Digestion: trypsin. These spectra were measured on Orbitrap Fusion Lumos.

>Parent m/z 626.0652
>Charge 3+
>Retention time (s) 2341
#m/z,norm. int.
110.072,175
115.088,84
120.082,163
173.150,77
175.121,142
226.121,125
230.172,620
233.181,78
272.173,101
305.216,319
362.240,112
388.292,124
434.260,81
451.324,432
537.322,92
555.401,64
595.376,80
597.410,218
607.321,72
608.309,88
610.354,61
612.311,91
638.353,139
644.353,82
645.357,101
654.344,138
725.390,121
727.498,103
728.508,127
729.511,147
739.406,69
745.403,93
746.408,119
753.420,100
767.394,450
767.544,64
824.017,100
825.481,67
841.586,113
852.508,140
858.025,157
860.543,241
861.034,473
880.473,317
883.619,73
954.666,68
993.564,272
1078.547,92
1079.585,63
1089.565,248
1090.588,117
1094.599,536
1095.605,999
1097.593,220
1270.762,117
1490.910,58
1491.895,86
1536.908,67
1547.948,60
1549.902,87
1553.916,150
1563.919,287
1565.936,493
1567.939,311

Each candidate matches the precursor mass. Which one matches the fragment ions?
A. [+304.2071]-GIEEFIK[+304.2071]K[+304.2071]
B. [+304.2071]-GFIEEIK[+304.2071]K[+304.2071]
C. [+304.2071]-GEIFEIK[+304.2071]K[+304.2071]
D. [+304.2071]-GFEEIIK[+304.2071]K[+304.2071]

Answer: D ([+304.2071]-GFEEIIK[+304.2071]K[+304.2071]). Compare the matched b and y ions: 5 for A, 5 for B, 5 for C and 8 for D.

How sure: high
Peak labels:
767.39: b_4
451.32: y_1
305.22: tag ion
880.47: b_5
993.56: b_6
120.08: imm(F)
638.35: b_3
362.24: b_1
883.62: y_2
555.40: y_4(2+)
610.35: a_3